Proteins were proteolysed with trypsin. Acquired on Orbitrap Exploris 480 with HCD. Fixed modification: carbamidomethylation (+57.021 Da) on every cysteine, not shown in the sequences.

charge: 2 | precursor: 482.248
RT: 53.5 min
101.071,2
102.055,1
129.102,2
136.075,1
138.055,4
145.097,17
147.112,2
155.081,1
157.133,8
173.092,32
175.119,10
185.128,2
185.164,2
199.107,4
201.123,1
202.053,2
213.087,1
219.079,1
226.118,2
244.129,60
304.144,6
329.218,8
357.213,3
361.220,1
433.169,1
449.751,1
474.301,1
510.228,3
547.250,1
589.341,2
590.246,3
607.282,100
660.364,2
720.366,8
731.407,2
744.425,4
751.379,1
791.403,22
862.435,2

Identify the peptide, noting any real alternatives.
TAAIPGYDR - very strong, 99%

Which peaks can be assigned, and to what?
175.119 y1
510.228 y4
607.282 y5
304.144 y5++
720.366 y6
791.403 y7
862.435 y8
173.092 b2
244.129 b3
357.213 b4
155.081 b2-H2O
226.118 b3-H2O
145.097 a2
329.218 a4
157.133 internal AI-CO
185.128 internal AI
433.169 internal PGYD
136.075 imm. Y

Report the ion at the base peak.
m/z 607.282 is assigned as y5, that is, the last 5 residues (PGYDR), charge 1+.

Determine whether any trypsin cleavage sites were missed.
No, none.